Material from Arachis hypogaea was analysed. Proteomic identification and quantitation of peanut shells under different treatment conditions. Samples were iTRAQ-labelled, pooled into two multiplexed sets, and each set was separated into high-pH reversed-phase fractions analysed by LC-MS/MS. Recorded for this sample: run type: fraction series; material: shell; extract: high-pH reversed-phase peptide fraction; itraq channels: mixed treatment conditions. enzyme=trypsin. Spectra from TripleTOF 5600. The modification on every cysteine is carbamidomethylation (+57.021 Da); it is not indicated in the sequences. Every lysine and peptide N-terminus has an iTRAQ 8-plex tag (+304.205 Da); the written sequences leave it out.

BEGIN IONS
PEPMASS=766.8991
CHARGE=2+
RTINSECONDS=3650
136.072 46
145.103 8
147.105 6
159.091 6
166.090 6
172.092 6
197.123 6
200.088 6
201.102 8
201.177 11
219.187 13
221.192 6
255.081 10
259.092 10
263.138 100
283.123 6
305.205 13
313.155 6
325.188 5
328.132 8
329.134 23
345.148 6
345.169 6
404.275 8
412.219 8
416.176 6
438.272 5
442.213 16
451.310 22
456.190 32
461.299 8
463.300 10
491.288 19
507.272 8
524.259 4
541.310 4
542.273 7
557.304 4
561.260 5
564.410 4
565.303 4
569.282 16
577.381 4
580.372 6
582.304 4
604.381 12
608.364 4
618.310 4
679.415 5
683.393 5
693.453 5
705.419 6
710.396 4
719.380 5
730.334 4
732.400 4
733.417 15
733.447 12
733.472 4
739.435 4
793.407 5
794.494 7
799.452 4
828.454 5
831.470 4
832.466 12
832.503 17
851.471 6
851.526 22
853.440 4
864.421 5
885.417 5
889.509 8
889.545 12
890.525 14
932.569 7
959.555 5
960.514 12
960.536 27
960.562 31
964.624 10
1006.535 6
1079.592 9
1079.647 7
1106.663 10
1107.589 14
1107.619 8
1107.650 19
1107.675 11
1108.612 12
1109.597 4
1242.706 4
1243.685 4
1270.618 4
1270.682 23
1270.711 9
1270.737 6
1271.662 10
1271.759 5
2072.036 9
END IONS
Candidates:
1. WIEVGAFYPF [confident]
Precursor mass error: -11.8 ppm; Explained intensity: 25%; Bond coverage: 8 of 9; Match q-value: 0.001; Residues the ladder does not order: P9-F10
Interpreted peaks: y2 (263.14), b1 (491.29), b2 (604.38), b3 (733.42), b4 (832.50), b5 (889.51), b6 (960.54), b7 (1107.62), b8 (1270.68), a1 (463.30), a3 (705.42), immonium W (159.09)